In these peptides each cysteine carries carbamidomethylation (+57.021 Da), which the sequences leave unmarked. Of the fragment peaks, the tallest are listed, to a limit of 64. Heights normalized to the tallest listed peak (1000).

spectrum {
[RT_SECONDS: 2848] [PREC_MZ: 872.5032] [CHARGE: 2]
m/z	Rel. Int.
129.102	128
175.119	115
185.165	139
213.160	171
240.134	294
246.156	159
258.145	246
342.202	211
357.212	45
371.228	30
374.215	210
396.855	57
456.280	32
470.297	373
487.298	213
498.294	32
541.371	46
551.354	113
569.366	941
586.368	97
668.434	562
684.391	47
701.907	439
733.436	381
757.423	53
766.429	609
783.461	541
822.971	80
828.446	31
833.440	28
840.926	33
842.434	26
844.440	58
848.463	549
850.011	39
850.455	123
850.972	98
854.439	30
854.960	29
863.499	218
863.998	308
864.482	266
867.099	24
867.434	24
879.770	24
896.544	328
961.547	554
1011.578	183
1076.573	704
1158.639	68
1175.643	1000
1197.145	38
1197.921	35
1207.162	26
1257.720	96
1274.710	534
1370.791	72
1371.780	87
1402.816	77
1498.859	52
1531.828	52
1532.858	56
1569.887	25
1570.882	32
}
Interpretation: VIEKVVDIDFVLQAR
ID confidence: 0.99
Modified residues: none | Calculated monoisotopic mass: 1742.9931 Da | Matched intensity: 89% | Observed mass: 1742.992 Da | Residues whose order the peaks leave open: none
Peaks accounted for: y1 (175.119), y2 (246.156), y3 (374.215), y4 (487.298), y5 (586.368), y6 (733.436), y7 (848.463), y8 (961.547), y9 (1076.573), y10 (1175.643), y11 (1274.710), y12 (1402.816), y12^2 (701.907), y13^2 (766.429), y14^2 (822.971), b2 (213.160), b3 (342.202), b4 (470.297), b5 (569.366), b6 (668.434), b7 (783.461), b8 (896.544), b9 (1011.578), b10 (1158.639), b11 (1257.720), b12 (1370.791), b13 (1498.859), b14 (1569.887), y13-18^2 (757.423), b5-18 (551.354), a2 (185.165), a5 (541.371), prec-18^2 (863.499), prec-17^2 (863.998), int(EK-18) (240.134), int(EK) (258.145), int(EKV) (357.212), int(IEK) (371.228), int(EKVV) (456.280), b14 iso1 (1570.882)

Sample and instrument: Sample details: run type: standard. Fragmentation mode: HCD. Source: synthetic peptides.